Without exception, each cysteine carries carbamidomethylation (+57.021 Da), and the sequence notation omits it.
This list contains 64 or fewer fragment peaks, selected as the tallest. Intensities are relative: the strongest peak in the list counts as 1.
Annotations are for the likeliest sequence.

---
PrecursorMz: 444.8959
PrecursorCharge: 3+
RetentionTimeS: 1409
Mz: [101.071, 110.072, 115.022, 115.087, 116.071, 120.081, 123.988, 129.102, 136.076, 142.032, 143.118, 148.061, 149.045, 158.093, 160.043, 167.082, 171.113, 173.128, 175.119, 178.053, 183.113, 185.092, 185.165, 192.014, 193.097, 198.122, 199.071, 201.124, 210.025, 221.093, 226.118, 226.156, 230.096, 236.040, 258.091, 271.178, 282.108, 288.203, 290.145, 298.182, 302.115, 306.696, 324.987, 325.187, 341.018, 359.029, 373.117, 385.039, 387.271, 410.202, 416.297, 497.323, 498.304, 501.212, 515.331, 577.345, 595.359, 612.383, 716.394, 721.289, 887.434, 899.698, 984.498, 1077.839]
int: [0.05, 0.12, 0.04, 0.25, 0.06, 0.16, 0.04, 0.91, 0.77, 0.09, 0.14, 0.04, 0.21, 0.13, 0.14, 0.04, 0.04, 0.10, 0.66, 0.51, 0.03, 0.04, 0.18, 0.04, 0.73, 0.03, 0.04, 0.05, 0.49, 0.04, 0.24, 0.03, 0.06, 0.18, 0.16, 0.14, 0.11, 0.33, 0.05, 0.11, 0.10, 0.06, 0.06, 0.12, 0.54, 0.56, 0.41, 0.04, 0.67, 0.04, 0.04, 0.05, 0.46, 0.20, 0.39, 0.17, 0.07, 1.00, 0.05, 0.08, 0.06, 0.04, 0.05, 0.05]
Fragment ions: 612.383 [y5], 136.076 [immonium Y], 193.097 [a2], 387.271 [y3], 175.119 [y1], 498.304 [y4-NH3], 373.117 [internal PCD], 515.331 [y4], 288.203 [y2], 226.118 [internal PQ], 501.212 [internal KPCD], 258.091 [internal PC], 271.178 [y2-NH3], 158.093 [y1-NH3], 325.187 [internal PQV], 298.182 [y5-NH3++], 721.289 [b6], 595.359 [y5-NH3], 230.096 [internal PC-CO], 887.434 [y7], 306.696 [y5++], 101.071 [immonium Q], 984.498 [y8], 497.323 [y4-H2O], 221.093 [b2], 226.156 [internal KP], 198.122 [internal PQ-CO]
Putative peptide: GYKPCDPQVIR
How sure: firm
Not ruled out: n/a
PTMs: only the fixed ones | Elemental formula: C58H93N17O17S | Mass error: +0.2 ppm | Explained intensity: 55% | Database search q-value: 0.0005 | Protein: Spectrin beta chain, non-erythrocytic 1 (Sptbn1, Q62261) | Species: Mus musculus | Neutral mass: 1331.666 Da | Termini: one end was not made by the enzyme

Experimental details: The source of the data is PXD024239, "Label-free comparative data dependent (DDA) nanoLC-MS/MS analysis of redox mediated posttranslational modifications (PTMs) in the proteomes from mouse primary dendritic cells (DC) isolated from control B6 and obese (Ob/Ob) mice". Source organism: Mus musculus. Splenic dendritic cells (Flt3-L expanded) lysed; reduced (TCEP), alkylated (iodoacetamide), digested with Lys-C, trypsin and Glu-C; C18 desalted. Easy nLC 1000, 120 min gradient, Q Exactive HF positive DDA top15 HCD; technical duplicates. Digestion of the proteins employed trypsin. Tandem mass spectra were obtained on Q Exactive HF.